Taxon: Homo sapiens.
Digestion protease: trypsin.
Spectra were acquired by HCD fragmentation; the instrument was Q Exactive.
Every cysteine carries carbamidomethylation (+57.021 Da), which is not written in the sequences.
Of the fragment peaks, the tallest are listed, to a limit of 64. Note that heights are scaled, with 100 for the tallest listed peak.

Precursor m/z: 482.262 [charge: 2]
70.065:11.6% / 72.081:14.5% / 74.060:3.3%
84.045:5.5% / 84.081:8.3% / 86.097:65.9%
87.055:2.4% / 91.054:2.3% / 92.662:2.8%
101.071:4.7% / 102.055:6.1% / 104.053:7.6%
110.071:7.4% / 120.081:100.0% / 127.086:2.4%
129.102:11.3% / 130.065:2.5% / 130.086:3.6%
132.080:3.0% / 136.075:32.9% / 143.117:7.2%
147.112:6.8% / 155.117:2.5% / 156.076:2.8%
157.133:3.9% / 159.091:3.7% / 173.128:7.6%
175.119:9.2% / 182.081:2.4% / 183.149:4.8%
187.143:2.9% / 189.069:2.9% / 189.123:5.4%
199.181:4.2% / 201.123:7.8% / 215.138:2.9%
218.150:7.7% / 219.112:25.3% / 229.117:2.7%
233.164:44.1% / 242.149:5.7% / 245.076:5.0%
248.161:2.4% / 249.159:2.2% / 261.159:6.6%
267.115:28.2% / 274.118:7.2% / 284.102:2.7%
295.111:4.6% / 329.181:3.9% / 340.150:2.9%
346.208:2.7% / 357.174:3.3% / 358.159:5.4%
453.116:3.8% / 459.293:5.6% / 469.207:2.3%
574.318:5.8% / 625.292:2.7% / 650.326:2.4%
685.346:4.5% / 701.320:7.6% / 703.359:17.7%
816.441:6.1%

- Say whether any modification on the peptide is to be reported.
  Nope.

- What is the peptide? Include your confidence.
  FLEDLQAK
Match probability: 99%
Runners-up: none

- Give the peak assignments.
  84.045 is imm(E-H2O); 84.081 is imm(K-NH3); 86.097 is imm(L/I); 101.071 is imm(Q); 102.055 is imm(E); 120.081 is imm(F); 129.102 is y1-H2O; 130.086 is y1-NH3; 147.112 is y1; 201.123 is y2-NH3; 218.150 is y2; 229.117 is internal DL; 233.164 is a2; 242.149 is internal LQ; 245.076 is internal ED; 261.159 is b2; 329.181 is y3-NH3; 340.150 is internal LED-H2O; 346.208 is y3; 357.174 is internal DLQ; 358.159 is internal LED; 459.293 is y4; 574.318 is y5; 685.346 is y6-H2O; 703.359 is y6; 816.441 is y7

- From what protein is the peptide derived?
  Serpin B13 (SERPINB13, Q9UIV8), residues 224 to 231.

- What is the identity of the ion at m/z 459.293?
  m/z 459.293 is y4: the last 4 residues (LQAK), charge 1+.